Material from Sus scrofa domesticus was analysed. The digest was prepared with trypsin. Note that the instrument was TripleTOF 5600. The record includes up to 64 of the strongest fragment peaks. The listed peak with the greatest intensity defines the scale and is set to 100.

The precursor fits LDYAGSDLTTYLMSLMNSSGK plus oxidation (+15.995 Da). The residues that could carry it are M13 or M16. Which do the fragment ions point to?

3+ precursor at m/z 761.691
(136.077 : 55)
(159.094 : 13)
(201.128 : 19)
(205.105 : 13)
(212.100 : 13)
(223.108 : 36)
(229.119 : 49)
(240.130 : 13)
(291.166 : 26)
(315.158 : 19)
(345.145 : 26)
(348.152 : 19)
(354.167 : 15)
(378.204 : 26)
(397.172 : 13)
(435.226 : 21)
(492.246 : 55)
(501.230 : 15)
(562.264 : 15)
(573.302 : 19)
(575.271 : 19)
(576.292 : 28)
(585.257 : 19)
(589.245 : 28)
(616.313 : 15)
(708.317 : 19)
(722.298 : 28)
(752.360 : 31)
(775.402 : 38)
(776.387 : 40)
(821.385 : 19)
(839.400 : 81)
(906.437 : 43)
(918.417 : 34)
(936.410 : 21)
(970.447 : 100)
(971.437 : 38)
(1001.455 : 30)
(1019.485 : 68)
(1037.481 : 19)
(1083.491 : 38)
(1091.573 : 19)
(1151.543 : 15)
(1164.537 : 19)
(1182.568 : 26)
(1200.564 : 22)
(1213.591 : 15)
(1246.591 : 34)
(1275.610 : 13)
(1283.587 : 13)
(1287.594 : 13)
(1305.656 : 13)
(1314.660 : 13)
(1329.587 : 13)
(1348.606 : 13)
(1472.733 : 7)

y7 at 752.360 and y8 at 839.400: consistent with M16, not with M13. The site is M16, and the peptide is written LDYAGSDLTTYLMSLM[+15.9949]NSSGK.

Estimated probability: 99%
Explained peaks: 970.447: y9; 839.400: y8; 1019.485: b10-H2O; 136.077: immonium Y; 492.246: y5; 229.119: b2; 906.437: y9-CH4SO; 775.402: y8-CH4SO; 918.417: b9-H2O; 1246.591: y11; 752.360: y7; 722.298: b7; 378.204: y4; 291.166: y3; 1200.564: b11; 201.128: a2; 821.385: y8-H2O; 1037.481: b10